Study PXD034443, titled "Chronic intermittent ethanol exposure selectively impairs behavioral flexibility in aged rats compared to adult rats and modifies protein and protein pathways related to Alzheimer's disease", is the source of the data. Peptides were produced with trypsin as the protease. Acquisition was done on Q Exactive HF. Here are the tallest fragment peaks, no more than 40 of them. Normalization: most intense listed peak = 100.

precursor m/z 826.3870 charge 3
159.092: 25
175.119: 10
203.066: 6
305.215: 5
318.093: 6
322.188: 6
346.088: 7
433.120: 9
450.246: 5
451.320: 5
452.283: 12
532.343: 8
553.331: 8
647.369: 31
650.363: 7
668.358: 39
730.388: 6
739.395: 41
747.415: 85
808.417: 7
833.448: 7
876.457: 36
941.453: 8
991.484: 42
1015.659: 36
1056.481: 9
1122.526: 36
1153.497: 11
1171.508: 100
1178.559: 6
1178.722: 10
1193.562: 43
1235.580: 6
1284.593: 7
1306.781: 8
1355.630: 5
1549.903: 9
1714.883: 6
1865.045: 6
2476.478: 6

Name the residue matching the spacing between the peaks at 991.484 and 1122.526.
The separation is 131.042, consistent with methionine (M) at residue mass 131.040.

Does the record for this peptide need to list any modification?
Yes; a TMTpro tag on the N-terminus.

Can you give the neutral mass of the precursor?
2476.139 Da, the result of (m/z minus 1.00728) times 3.

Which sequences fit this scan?
(tmtpro)-FTDASDDDIAMDEPSLQFR [firm, 99%]

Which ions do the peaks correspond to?
175.119 is y1, 203.066 is int. SD, 305.215 is whole tag, 318.093 is int. SDD, 322.188 is y2, 346.088 is int. DDD, 433.120 is int. SDDD, 450.246 is y3, 452.283 is b1, 553.331 is b2, 650.363 is y5, 668.358 is b3, 730.388 is y6-NH3, 739.395 is b4, 747.415 is y6, 808.417 is b5-H2O, 876.457 is y7, 941.453 is b6, 991.484 is y8, 1056.481 is b7, 1122.526 is y9, 1153.497 is b8-H2O, 1171.508 is b8, 1193.562 is y10, 1284.593 is b9, 1355.630 is b10

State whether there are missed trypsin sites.
No site was missed.